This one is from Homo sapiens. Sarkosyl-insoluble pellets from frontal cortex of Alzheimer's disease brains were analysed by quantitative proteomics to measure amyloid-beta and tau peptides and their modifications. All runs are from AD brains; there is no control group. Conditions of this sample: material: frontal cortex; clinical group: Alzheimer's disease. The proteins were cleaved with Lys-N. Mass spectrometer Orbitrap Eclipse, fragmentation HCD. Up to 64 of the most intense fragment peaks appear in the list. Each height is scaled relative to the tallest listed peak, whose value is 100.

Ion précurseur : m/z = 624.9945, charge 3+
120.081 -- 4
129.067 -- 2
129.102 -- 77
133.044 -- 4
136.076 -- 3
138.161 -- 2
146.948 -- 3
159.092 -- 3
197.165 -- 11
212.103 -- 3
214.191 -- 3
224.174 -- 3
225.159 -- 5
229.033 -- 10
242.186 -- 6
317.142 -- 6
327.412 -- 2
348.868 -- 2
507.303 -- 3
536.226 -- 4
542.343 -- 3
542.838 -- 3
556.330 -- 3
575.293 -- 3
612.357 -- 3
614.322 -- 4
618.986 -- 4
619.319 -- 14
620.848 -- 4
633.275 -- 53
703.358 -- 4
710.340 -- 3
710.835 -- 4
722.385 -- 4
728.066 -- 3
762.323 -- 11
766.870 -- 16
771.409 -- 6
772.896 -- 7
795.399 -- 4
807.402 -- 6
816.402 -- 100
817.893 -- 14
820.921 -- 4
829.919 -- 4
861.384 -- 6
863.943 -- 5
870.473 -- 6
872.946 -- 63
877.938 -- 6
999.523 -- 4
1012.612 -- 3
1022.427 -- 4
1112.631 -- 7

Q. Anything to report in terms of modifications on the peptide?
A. Yes. Reportable: carbamidomethylation on C8 and carbamidomethylation on C13.

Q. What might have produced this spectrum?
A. {"KIVLRLEC[Carbamidomethyl]VEPNC[Carbamidomethyl]RS": "very strong"}

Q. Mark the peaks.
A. 133.044 -> Imm-C(cam) | 212.103 -> int(PN) | 214.191 -> a2 | 224.174 -> b2-H2O | 225.159 -> b2-NH3 | 242.186 -> b2 | 317.142 -> y5++ | 536.226 -> y4 | 556.330 -> b9++ | 618.986 -> p-H2O+++ | 619.319 -> p-NH3+++ | 620.848 -> b10++ | 633.275 -> y5 | 710.340 -> y11++ | 710.835 -> y11++ M+1 | 762.323 -> y6 | 766.870 -> y12++ | 807.402 -> y13-H2O++ | 816.402 -> y13++ | 861.384 -> y7 | 863.943 -> y14-H2O++ | 872.946 -> y14++ | 1012.612 -> b8